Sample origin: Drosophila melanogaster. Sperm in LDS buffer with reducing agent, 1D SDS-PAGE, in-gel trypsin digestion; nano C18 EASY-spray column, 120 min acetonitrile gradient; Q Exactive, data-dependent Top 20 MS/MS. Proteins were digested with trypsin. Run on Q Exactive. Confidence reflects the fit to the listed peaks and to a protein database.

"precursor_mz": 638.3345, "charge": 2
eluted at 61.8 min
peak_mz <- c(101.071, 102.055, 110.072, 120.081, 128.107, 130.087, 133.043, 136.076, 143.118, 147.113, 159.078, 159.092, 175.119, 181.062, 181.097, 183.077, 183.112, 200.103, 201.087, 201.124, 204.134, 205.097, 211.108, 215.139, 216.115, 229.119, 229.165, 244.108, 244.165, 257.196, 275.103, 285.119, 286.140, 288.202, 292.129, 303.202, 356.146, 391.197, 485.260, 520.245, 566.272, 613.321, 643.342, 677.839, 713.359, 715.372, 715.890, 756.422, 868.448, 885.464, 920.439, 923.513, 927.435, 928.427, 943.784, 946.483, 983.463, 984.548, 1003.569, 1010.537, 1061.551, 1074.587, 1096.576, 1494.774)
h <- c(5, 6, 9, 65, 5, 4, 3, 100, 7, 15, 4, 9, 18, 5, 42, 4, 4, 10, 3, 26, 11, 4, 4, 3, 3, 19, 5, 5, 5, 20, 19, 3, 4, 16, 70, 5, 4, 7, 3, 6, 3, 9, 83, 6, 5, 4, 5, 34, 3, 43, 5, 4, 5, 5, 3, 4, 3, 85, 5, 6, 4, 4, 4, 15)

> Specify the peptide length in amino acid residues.
The peptide has 10 residues.

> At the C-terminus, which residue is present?
Arginine (R).

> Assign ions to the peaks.
175.119 is y1+; 288.202 is y2+; 643.342 is y5+; 756.422 is y6+; 885.464 is y7+; 984.548 is y8+; 292.129 is b2+; 391.197 is b3+; 520.245 is b4+; 868.448 is y7-NH3+; 275.103 is b2-NH3+; 713.359 is b6-NH3+; 201.124 is VE-CO internal; 211.108 is VE-H2O internal; 229.119 is VE internal; 356.146 is PEE internal; 101.071 is imm Q; 102.055 is imm E; 136.076 is imm Y

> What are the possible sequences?
YQVEIPEEIR (near certain, 99%)

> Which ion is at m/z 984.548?
The identity of the m/z 984.548 peak is y8+: the last 8 residues (VEIPEEIR), charge 1+.

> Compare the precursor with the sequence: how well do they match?
Since the calculated m/z is 638.3326, the error works out to +3.0 ppm.